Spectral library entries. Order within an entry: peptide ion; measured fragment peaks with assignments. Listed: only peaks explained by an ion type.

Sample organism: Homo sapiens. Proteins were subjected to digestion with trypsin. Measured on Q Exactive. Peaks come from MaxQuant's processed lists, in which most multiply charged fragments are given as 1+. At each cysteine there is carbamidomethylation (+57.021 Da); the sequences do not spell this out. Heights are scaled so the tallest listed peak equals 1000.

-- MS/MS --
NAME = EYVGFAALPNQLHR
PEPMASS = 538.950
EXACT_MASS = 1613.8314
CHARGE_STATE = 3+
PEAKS
265.12: 247 a2
276.13: 174 int GFA
290.15: 26 int FAA
293.11: 24 b2
312.18: 73 y2
340.16: 49 int PNQ
347.17: 39 int GFAA
374.17: 22 b3-H2O
425.26: 28 y3
439.26: 30 y7^2
590.30: 37 int PNQLH
650.33: 64 y5-NH3
667.37: 57 y5
747.39: 31 y6-NH3
764.42: 1000 y6
877.50: 88 y7
948.54: 76 y8
1019.57: 76 y9
Probability: 99%